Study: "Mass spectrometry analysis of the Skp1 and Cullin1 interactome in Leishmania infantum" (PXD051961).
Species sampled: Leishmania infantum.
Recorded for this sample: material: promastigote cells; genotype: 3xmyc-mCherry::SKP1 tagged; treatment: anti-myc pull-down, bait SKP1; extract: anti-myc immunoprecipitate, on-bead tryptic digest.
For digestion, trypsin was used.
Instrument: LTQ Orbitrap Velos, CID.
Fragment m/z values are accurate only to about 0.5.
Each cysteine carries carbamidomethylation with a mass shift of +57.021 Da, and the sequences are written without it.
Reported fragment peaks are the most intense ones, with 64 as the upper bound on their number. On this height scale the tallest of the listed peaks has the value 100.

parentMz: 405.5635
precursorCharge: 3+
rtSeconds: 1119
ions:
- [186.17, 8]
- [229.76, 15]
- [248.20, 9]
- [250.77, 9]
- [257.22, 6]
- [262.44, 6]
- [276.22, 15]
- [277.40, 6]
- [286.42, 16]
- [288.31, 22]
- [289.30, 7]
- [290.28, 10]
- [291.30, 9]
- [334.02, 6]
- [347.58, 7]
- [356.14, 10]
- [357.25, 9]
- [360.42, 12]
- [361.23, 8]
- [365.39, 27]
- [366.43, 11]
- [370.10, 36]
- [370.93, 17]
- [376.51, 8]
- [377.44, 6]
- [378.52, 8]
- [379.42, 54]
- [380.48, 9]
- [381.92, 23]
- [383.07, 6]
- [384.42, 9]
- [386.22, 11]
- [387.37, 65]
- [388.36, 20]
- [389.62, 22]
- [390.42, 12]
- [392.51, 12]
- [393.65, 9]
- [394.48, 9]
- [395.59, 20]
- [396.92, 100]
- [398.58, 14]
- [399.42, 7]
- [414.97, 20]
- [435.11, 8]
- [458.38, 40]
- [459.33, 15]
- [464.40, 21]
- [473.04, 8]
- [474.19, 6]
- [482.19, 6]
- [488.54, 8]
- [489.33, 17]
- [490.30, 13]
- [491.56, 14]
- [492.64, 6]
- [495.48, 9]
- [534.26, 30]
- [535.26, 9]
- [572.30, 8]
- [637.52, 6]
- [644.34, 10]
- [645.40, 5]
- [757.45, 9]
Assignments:
288.31: y2 +LR
387.37: y3 +V
458.38: y4 +A
286.42: y5^2+ +L
186.17: b2 +GK
257.22: b3 +A
386.22: b4 +E
644.34: b6 +EE
757.45: b7 +L
379.42: b7^2+
414.97: b8^2+ +A
464.40: b9^2+ +V
388.36: y3 isotope
459.33: y4 isotope
Best candidate: GKAEEELAVLR - very strong
Monoisotopic mass: 1213.6667 Da; Precursor mass error: +1.7 ppm; Explained intensity: 32%; Species: Leishmania infantum; Measured neutral mass: 1213.669 Da; Stretches of unproven order: G1-K2, L10-R11